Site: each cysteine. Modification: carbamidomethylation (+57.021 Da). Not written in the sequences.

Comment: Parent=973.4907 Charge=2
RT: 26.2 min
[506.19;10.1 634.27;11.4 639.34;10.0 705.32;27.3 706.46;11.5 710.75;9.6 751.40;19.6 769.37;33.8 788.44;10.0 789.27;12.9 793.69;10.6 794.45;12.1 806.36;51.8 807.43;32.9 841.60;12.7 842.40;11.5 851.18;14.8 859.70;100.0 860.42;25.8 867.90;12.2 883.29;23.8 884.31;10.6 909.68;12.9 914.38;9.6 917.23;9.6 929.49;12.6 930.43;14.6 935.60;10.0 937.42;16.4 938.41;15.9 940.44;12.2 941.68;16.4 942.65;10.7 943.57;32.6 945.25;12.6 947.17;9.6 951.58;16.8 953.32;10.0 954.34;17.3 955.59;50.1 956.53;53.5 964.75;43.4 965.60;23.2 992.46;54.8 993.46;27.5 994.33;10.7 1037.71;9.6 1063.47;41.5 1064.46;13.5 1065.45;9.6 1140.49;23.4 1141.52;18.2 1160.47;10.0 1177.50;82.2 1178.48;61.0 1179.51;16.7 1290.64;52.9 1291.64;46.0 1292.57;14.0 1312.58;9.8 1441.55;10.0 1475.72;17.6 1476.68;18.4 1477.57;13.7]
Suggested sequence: LDNQGKINAWTAQSNSAK (confidence 99%)
Elemental formula: C82H132N26O29
Precursor error: +0.8 ppm
Explained intensity: 62%
Bond coverage: 10 of 17
Protein: Lactadherin (Mfge8, P21956)
Protein positions: 347-364
Residues whose order the peaks leave open: L1-D2, N3-Q4, G5-K6, S14-K18
Peaks accounted for:
[506.19;10.1(y5) 634.27;11.4(y6) 639.34;10.0(b6-NH3) 705.32;27.3(y7) 706.46;11.5(y7 13C) 710.75;9.6(unassigned) 751.40;19.6(b7-H2O) 769.37;33.8(b7) 788.44;10.0(unassigned) 789.27;12.9(unassigned) 793.69;10.6(unassigned) 794.45;12.1(unassigned) 806.36;51.8(y8) 807.43;32.9(y8 13C) 841.60;12.7(unassigned) 842.40;11.5(unassigned) 851.18;14.8(unassigned) 859.70;100.0(y16^2) 860.42;25.8(unassigned) 867.90;12.2(unassigned) 883.29;23.8(b8) 884.31;10.6(b8 13C) 909.68;12.9(unassigned) 914.38;9.6(unassigned) 917.23;9.6(unassigned) 929.49;12.6(unassigned) 930.43;14.6(unassigned) 935.60;10.0(unassigned) 937.42;16.4(b9-NH3) 938.41;15.9(unassigned) 940.44;12.2(unassigned) 941.68;16.4(unassigned) 942.65;10.7(unassigned) 943.57;32.6(unassigned) 945.25;12.6(unassigned) 947.17;9.6(unassigned) 951.58;16.8(unassigned) 953.32;10.0(unassigned) 954.34;17.3(b9) 955.59;50.1(unassigned) 956.53;53.5(unassigned) 964.75;43.4(prec-H2O^2) 965.60;23.2(unassigned) 992.46;54.8(y9) 993.46;27.5(y9 13C) 994.33;10.7(unassigned) 1037.71;9.6(unassigned) 1063.47;41.5(y10) 1064.46;13.5(y10 13C) 1065.45;9.6(unassigned) 1140.49;23.4(b10) 1141.52;18.2(b10 13C) 1160.47;10.0(y11-NH3) 1177.50;82.2(y11) 1178.48;61.0(y11 13C) 1179.51;16.7(unassigned) 1290.64;52.9(y12) 1291.64;46.0(y12 13C) 1292.57;14.0(unassigned) 1312.58;9.8(b12) 1441.55;10.0(unassigned) 1475.72;17.6(y14) 1476.68;18.4(y14 13C) 1477.57;13.7(unassigned)]

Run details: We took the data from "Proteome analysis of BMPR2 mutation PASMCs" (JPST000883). The specimen is from Mus musculus. The sample: material: pulmonary artery smooth muscle cells; genotype: BMPR2 mutant, PERK conditional knockout; treatment: hypoxia. Protease: trypsin. The peptides were measured on Orbitrap Fusion ETD. Expect fragment mass errors of up to 0.5 m/z.